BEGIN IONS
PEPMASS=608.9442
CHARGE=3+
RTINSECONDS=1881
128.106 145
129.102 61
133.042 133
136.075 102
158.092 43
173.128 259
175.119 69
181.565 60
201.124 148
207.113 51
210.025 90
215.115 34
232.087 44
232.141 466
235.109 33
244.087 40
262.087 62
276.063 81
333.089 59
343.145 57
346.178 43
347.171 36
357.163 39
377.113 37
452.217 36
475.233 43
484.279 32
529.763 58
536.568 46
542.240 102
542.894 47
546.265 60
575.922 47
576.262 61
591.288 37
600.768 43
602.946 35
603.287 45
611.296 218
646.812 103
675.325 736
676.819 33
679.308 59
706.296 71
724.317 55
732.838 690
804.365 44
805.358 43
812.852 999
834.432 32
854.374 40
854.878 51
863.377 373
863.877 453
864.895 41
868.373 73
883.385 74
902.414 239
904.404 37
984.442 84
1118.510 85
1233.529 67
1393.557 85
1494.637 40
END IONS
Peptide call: VTC(+57.02)DGAYRPVC(+57.02)AQDGR - 0.99
Precursor mass error: +3.5 ppm
Intensity explained: 79%
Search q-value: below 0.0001
Protein match: Agrin (AGRN, O00468)
Position in protein: 419-434
Species: Homo sapiens
Marked peaks:
ion	m/z
Imm-C(cam)	133.042
Imm-Y	136.075
y1-NH3	158.092
a2	173.128
y1	175.119
b2	201.124
int AY-CO	207.113
y2-NH3	215.115
y2	232.141
int AY	235.109
int TC(+57.02)	262.087
int C(+57.02)D	276.063
int C(+57.02)DG	333.089
b3-H2O	343.145
y3	347.171
int TC(+57.02)D	377.113
y9^2+	529.763
y14^3+	542.240
y5	546.265
y15^3+	575.922
y15^3+ iso1	576.262
p-H2O^3+	602.946
y10^2+	611.296
y11^2+	646.812
y12^2+	675.325
y6	706.296
y13-NH3^2+	724.317
y13^2+	732.838
y7	805.358
y14^2+	812.852
y15-H2O^2+	854.374
y15-H2O^2+ iso1	854.878
y15^2+	863.377
y15^2+ iso1	863.877
y8	902.414

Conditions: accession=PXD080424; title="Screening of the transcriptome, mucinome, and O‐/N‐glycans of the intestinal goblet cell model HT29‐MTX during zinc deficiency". Sample organism: Homo sapiens. Cleaved with trypsin. Data were collected with HCD fragmentation on Orbitrap Eclipse.